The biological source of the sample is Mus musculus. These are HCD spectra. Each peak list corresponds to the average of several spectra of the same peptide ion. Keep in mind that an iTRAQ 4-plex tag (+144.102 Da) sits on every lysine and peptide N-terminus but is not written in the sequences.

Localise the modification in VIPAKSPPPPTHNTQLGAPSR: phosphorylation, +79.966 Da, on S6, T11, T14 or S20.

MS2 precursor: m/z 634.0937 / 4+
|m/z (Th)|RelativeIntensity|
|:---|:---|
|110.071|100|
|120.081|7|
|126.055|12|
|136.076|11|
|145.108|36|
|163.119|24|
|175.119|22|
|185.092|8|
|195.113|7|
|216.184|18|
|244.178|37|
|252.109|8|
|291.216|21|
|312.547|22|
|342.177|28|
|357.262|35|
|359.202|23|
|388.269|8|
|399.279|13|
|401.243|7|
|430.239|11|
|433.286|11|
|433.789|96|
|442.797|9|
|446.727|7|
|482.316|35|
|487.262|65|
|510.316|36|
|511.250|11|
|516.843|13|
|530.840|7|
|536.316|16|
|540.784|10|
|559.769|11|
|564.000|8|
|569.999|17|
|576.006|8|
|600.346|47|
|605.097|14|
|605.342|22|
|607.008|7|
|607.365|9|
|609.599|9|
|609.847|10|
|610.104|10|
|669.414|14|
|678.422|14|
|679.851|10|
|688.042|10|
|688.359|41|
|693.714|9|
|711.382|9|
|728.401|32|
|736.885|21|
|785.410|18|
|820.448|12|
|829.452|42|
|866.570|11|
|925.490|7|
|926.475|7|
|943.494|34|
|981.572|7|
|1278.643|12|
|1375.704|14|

Ion(s) y13++ at 688.359, y14++ at 736.885 and y15++ at 785.410: match for S6, no match for T11. Modification at S6 explains y13++ at 688.359, y8 at 829.452 and y9 at 943.494; modification at T14 does not. Checked against y5 at 487.262, y6 at 600.346 and y8 at 829.452: S6 fits, no fit for S20. The modified site is S6, giving VIPAKS(+79.97)PPPPTHNTQLGAPSR.

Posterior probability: 99%
Marked peaks: 175.119 y1 | 359.202 y3 | 430.239 y4 | 487.262 y5 | 600.346 y6 | 728.401 y7 | 829.452 y8 | 943.494 y9 | 540.784 y10++ | 1278.643 y12 | 1375.704 y13 | 688.359 y13++ | 736.885 y14++ | 785.410 y15++ | 244.178 b1 | 357.262 b2 | 399.279 b5++ | 342.177 y3-NH3 | 711.382 y7-NH3 | 925.490 y9-H2O | 926.475 y9-NH3 | 679.851 y13-NH3++ | 866.570 b6-H3PO4 | 433.789 b6-H3PO4++ | 482.316 b7-H3PO4++ | 530.840 b8-H3PO4++ | 678.422 b11-H3PO4++ | 216.184 a1 | 609.599 p-H3PO4++++ | 185.092 internal PS | 195.113 internal PP | 252.109 internal HN | 110.071 imm. H | 145.108 intact tag | 609.847 p-H3PO4++++ isotope | 610.104 p-H3PO4++++ 2nd isotope